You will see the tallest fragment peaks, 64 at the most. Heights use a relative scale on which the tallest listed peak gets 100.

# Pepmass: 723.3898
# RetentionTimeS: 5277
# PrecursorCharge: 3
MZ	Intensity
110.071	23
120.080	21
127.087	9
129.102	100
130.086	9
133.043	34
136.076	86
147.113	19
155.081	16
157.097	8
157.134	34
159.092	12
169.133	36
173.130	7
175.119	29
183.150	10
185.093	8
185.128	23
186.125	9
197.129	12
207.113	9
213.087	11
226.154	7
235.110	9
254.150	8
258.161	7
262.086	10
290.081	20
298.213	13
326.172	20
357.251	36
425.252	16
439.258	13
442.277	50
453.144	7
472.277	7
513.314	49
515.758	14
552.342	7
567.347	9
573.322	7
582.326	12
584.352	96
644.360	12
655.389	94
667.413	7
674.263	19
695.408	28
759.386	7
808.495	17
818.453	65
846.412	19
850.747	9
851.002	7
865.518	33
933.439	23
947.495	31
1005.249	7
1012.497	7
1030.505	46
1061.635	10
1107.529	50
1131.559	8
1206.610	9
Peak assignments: {"175.119": "y1", "442.277": "y4", "513.314": "y5", "584.352": "y6", "655.389": "y7", "818.453": "y8", "947.495": "y9", "1107.529": "y10", "582.326": "b6", "695.408": "b7", "808.495": "b8", "865.518": "b9", "1061.635": "b11", "425.252": "y4-17", "120.080": "b3-18^2", "667.413": "a7", "127.087": "GP-28 internal", "155.081": "GP internal", "169.133": "PV-28 internal", "185.093": "PD-28 internal", "197.129": "PV internal", "207.113": "YA-28 internal", "213.087": "PD internal", "226.154": "KP internal", "235.110": "YA internal", "254.150": "GPV internal", "262.086": "C[+57.0215]E-28 internal", "290.081": "C[+57.0215]E internal", "326.172": "PDL internal", "439.258": "PDLI internal", "453.144": "C[+57.0215]EY internal", "552.342": "PDLIL internal", "133.043": "immonium C(cam)", "136.076": "immonium Y"}
Peptide call: GAKPDLILGPVC[+57.0215]EYAAAPVAR, 0.99
Mods: carbamidomethylation on C12 | Elemental formula: C97H158N26O28S | Theoretical neutral mass: 2167.1460 Da | Matched intensity: 64% | Bonds covered: 12 of 20 | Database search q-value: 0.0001 | Protein match: Atrial natriuretic peptide receptor 3 (NPR3, P17342) | Protein's organism: Homo sapiens | Order not fixed by the main ion series: G1-L6, P10-V11, P18-A20

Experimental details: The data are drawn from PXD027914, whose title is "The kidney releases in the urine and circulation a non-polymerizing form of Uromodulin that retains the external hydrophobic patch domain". Origin (species): Homo sapiens. Experimental condition: material: urine; method: Orbitrap Exploris 480, FAIMS 3 compensation voltages, 180 min gradient. Proteolysis was carried out with trypsin. The technique used to fragment the peptides was HCD.